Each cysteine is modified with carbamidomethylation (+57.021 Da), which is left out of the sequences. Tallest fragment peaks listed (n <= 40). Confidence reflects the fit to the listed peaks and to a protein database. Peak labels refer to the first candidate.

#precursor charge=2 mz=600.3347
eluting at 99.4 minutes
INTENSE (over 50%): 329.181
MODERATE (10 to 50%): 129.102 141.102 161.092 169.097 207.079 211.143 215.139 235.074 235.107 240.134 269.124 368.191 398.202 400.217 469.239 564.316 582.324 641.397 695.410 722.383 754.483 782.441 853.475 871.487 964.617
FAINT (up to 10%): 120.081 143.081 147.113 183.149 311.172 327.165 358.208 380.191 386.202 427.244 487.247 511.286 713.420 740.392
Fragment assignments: int AP-CO = 141.102; y2-H2O = 143.081; y2 = 161.092; int AP = 169.097; int TL = 215.139; int APA = 240.134; b4-H2O = 269.124; y4-H2O = 311.172; int SAPA = 327.165; y4 = 329.181; a5 = 358.208; b5-H2O = 368.191; b5 = 386.202; y5 = 400.217; b6-H2O = 469.239; b6 = 487.247; b7-H2O = 582.324; b8-H2O = 695.410; b8 = 713.420; b9-H2O = 782.441; b10-H2O = 853.475; b10 = 871.487
Assignment: AGGTVTLLSAPAAA
Assignment confidence: 0.90
Modified residues: none; Formula: C52H90N14O18; Calculated monoisotopic mass: 1198.6558 Da

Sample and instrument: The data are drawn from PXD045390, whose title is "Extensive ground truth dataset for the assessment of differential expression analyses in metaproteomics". Protease used: trypsin. Mass spectrometer Orbitrap Exploris 480, fragmentation HCD.